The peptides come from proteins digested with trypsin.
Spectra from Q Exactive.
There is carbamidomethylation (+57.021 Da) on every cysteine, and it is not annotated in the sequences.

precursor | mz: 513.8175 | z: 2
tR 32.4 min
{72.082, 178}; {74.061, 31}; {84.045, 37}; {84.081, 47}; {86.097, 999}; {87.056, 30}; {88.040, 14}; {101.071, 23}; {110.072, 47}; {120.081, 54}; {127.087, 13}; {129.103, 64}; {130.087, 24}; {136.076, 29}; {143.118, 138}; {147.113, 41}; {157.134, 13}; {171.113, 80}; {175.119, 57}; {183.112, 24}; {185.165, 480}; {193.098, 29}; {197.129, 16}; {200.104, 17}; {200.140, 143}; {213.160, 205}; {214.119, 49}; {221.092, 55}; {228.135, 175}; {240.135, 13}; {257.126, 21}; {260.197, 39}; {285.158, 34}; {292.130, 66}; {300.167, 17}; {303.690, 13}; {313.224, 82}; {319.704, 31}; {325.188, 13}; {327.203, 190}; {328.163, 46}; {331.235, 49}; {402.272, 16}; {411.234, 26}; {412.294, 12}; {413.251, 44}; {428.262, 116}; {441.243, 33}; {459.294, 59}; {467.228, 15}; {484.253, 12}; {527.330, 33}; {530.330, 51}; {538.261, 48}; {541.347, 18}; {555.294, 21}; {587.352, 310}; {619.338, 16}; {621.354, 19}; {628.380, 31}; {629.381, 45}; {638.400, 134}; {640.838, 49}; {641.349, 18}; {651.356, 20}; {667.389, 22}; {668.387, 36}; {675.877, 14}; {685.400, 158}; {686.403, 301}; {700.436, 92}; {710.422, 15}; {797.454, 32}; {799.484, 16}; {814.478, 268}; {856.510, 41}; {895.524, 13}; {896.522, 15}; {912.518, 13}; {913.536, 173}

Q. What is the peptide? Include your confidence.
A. IVNIGAGAALK
Probability: 99%

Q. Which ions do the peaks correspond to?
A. imm. V = 72.08, imm. K-NH3 = 84.08, imm. L/I = 86.10, imm. N = 87.06, y1-H2O+ = 129.10, y1-NH3+ = 130.09, int. IG-CO = 143.12, y1+ = 147.11, int. IG = 171.11, a2+ = 185.17, int. AGA = 200.10, int. NI-CO = 200.14, b2+ = 213.16, int. VN = 214.12, int. NI = 228.14, int. GAGA = 257.13, y2+ = 260.20, int. NIG = 285.16, y3-H2O+ = 313.22, b3+ = 327.20, y3+ = 331.24, y4+ = 402.27, y5+ = 459.29, y6+ = 530.33, y7+ = 587.35, y8+ = 700.44, y9-NH3+ = 797.45, y9+ = 814.48, y10-NH3+ = 896.52